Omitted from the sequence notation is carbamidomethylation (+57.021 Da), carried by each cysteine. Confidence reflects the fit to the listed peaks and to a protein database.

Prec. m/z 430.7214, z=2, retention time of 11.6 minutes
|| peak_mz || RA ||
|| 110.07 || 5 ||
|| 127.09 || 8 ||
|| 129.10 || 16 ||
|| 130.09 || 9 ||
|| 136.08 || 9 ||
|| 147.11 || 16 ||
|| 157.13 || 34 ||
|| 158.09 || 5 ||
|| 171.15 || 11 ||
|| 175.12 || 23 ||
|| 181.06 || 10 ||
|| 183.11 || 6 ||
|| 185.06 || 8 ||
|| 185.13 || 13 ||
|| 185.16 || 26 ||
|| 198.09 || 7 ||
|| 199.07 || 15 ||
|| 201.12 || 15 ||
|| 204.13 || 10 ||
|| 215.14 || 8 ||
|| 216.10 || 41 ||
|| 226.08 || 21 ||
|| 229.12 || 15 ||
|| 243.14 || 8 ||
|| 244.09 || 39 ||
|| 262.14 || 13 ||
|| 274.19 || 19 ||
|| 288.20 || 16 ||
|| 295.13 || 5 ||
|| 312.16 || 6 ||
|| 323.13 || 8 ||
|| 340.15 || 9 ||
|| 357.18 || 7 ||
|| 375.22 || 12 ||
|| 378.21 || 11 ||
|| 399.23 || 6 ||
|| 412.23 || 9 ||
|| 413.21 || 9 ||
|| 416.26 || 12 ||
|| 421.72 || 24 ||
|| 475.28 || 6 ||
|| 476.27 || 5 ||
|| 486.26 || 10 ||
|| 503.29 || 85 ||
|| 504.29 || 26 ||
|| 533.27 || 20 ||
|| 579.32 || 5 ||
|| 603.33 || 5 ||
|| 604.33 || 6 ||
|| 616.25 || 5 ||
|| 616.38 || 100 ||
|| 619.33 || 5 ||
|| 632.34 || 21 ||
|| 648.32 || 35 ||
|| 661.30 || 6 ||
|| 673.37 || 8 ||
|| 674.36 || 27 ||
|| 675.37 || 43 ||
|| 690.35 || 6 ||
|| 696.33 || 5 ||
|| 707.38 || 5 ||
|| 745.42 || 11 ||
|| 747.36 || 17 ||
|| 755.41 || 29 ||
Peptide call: QDLELDK
Reliability: strong, 95%
Modified residues: none
Molecular formula: C36H61N9O15
Theoretical neutral mass: 859.4287 Da
Error: -0.5 ppm
Matched intensity: 22%
Cleavages seen: 5 of 6
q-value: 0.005
Order taken from the database: Q1-D2
Peak assignments: {"y1": 147.11, "y2": 262.14, "y3": 375.22, "b2": 244.09, "b3": 357.18, "y1-H2O": 129.10, "y1-NH3": 130.09, "y4-H2O": 486.26, "b2-H2O": 226.08, "b3-NH3": 340.15, "b6-H2O": 696.33, "a2": 216.10, "p-H2O^2": 421.72}
Further peaks fit a co-eluting peptide: NELSQLR (2+), giving y1 175.12, y2 288.20, y3 416.26, y4 503.29, y5 616.38, y6 745.42

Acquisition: This sample is of Scophthalmus maximus origin. Recorded for this sample: material: liver lipid droplets; time: 48 hours post-injection; treatment: PBS injection (control). The digestion used trypsin. Acquisition: HCD on Q Exactive HF.